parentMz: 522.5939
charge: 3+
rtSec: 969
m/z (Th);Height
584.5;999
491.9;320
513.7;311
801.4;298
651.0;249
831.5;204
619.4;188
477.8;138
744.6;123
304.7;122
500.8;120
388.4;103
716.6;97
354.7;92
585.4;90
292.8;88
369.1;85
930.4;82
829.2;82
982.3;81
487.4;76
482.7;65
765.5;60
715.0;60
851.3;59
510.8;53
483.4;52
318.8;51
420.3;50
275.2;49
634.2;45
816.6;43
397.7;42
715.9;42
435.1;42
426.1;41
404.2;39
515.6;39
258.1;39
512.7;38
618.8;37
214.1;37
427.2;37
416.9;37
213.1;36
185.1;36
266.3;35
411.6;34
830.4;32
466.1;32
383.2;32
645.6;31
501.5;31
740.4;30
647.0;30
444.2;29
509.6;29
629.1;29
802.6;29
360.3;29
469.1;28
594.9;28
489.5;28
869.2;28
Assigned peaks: b_2 266.3, y_5++ 292.8, y_3 388.4, y_8++ 466.1, y_4 487.4, b_8++ 491.9, y_9-H2O++ 513.7, y_5 584.5, y_5 isotope 585.4, b_5-NH3 619.4, b_11++ 647.0, y_11++ 651.0, y_12++ 715.0, y_6 744.6, b_6 765.5, y_7 801.4, y_8 930.4, b_8 982.3
Top candidate: HKPC[+57.0215]IEGC[+57.0215]PVNVR 0.99
Modified residues: carbamidomethylation on C4 and carbamidomethylation on C8 | Chemical formula: C65H108N22O19S2 | Matched intensity: 57% | Bond coverage: 9 of 12 | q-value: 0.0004 | Protein: Glutamate synthase [NADPH] small chain (gltD, A0A136WHL3) | Protein positions: 47-59 | Protein's organism: Anaerotignum neopropionicum | Observed mass: 1564.760 Da | Order not shown by the fragments: P3-I5, V12-R13

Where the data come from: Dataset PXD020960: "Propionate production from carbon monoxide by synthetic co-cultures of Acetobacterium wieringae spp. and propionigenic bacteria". Species in the dataset: Acetobacterium wieringae and Anaerotignum neopropionicum DSM 3847. Recorded for this sample: strain: Acetobacterium wieringae strain JM + Anaerotignum neopropionicum DSM 3847; material: cell pellet; treatment: carbon monoxide with 20 mM acetate; medium: basal medium with 1 mM formate, 0.1 g/L yeast extract, 20 mM acetate, CO/N2/CO2 (50:30:20) headspace; time: day 15; extract: SDS lysate, in-gel trypsin digest; fraction: gel slice 2. The protein sample was treated with trypsin for digestion. Precursors were fragmented using CID; instrument: LTQ Orbitrap. Fragments were measured at unit resolution, so match them within 0.5 m/z.